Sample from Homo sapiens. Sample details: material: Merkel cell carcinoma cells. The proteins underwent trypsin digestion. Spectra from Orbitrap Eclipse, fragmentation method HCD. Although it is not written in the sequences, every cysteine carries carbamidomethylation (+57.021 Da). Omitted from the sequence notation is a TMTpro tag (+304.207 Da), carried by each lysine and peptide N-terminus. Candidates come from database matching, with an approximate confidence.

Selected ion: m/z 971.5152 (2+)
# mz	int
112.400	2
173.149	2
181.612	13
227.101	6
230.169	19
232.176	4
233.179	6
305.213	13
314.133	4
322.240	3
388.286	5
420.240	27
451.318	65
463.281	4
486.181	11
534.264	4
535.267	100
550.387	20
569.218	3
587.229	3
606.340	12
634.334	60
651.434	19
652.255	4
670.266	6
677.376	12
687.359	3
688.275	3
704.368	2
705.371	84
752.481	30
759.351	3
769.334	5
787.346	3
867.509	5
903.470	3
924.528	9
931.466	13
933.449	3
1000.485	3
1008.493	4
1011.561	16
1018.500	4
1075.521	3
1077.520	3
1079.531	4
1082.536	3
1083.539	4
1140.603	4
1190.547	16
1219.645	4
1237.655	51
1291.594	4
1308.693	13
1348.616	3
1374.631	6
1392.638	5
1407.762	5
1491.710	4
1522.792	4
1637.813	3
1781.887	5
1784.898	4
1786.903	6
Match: DDVAPESGDTTVK (99%)
Modifications: only the fixed ones | Error: -1.5 ppm | Cleavages seen: 12 of 12 | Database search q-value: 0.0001 | Source protein: Ribosomal L1 domain-containing protein 1 (RSL1D1, O76021) | Position in protein: 319-331 | Observed mass: 1941.016 Da
Identified fragments: 227.101 -> int PE, 305.213 -> whole tag, 314.133 -> int PES, 420.240 -> b1, 451.318 -> y1, 486.181 -> int PESGD, 535.267 -> b2, 550.387 -> y2, 587.229 -> int PESGDT, 606.340 -> a3, 634.334 -> b3, 651.434 -> y3, 677.376 -> a4, 687.359 -> b4-H2O, 705.371 -> b4, 752.481 -> y4, 867.509 -> y5, 903.470 -> a6, 924.528 -> y6, 931.466 -> b6, 1000.485 -> b7-H2O, 1011.561 -> y7, 1018.500 -> b7, 1075.521 -> b8, 1140.603 -> y8, 1190.547 -> b9, 1219.645 -> y9-H2O, 1237.655 -> y9, 1291.594 -> b10, 1308.693 -> y10, 1374.631 -> b11-H2O, 1392.638 -> b11, 1407.762 -> y11, 1491.710 -> b12, 1522.792 -> y12